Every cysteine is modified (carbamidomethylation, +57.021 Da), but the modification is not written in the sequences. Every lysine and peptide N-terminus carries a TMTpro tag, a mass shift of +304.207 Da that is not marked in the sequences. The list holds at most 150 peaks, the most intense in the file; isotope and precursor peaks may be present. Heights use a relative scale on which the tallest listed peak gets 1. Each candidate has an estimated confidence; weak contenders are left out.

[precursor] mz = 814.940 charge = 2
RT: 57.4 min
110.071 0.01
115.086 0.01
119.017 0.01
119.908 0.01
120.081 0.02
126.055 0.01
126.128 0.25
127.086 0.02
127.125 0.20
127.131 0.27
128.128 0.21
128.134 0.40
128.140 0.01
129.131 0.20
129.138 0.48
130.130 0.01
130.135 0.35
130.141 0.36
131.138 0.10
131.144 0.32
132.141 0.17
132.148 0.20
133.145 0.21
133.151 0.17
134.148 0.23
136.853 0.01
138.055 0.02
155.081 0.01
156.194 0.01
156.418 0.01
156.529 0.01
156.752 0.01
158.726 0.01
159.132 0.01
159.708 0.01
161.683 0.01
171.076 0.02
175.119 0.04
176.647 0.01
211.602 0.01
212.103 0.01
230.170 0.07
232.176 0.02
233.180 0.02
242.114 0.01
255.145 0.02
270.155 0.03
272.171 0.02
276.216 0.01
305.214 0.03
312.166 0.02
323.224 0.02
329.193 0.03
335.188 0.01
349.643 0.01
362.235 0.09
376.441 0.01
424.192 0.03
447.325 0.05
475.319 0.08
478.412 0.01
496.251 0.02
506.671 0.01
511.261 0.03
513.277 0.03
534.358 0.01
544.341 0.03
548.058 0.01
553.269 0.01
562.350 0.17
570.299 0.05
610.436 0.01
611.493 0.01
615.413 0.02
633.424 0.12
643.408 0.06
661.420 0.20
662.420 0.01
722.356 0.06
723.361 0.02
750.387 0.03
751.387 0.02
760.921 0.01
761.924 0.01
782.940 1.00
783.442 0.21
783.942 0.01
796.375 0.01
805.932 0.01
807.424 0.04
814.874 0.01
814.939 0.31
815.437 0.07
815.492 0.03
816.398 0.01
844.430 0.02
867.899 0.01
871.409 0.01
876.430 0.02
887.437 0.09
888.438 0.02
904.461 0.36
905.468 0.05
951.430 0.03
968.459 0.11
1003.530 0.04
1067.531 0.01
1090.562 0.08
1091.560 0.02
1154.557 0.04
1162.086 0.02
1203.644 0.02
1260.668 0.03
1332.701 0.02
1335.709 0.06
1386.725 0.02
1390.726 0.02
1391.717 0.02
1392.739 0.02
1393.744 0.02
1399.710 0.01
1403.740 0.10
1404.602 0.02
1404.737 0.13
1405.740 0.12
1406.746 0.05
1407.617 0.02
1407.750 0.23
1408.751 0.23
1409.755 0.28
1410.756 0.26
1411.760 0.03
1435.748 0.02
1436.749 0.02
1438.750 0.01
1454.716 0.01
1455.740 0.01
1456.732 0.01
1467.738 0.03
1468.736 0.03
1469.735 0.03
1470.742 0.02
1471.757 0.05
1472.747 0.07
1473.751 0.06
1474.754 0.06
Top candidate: GISVPGPM[+15.9949]GPSGPR
Estimated confidence: 0.65
Other possibilities: GISVPGP[+15.9949]MGPSGPR (0.25); GISVP[+15.9949]GPMGPSGPR (0.05)
From protein: Collagen alpha-1(I) chain (COL1A1, P02452) | Residues: 174-187 | Observed mass: 1627.865 Da
Matched peaks, taking the likeliest candidate: 126.128 [tag reporter], 127.125 [tag reporter], 127.131 [tag reporter], 128.128 [tag reporter], 128.134 [tag reporter], 128.140 [tag reporter], 129.131 [tag reporter], 129.138 [tag reporter], 130.130 [tag reporter], 130.135 [tag reporter], 130.141 [tag reporter], 131.138 [tag reporter], 131.144 [tag reporter], 132.141 [tag reporter], 132.148 [tag reporter], 133.145 [tag reporter], 133.151 [tag reporter], 134.148 [tag reporter], 175.119 [y1], 242.114 [GPS internal], 255.145 [y2-NH3], 272.171 [y2], 305.214 [whole tag], 312.166 [y3-NH3], 329.193 [y3], 362.235 [b1], 447.325 [a2], 475.319 [b2], 496.251 [y5-NH3], 513.277 [y5], 534.358 [a3], 544.341 [b3-H2O], 553.269 [y6-NH3], 562.350 [b3], 570.299 [y6], 633.424 [a4], 643.408 [b4-H2O], 661.420 [b4], 662.420 [b4 13C], 750.387 [y8-CH4SO], 751.387 [y8-CH4SO 13C], 782.940 [prec-CH4SO^2], 783.442 [prec-CH4SO^2 13C], 783.942 [prec-CH4SO^2 13C2], 796.375 [y8-H2O], 805.932 [prec-H2O^2], 814.939 [prec^2], 815.437 [prec^2 13C], 871.409 [y9], 904.461 [y10-CH4SO], 905.468 [y10-CH4SO 13C], 951.430 [y10-NH3], 968.459 [y10], 1003.530 [y11-CH4SO], 1067.531 [y11], 1090.562 [y12-CH4SO], 1091.560 [y12-CH4SO 13C], 1154.557 [y12], 1203.644 [y13-CH4SO], 1436.749 [b13-H2O]

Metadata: Species of origin: Homo sapiens. Enzymatic digestion was performed using trypsin. Instrument: Orbitrap Exploris 480, HCD.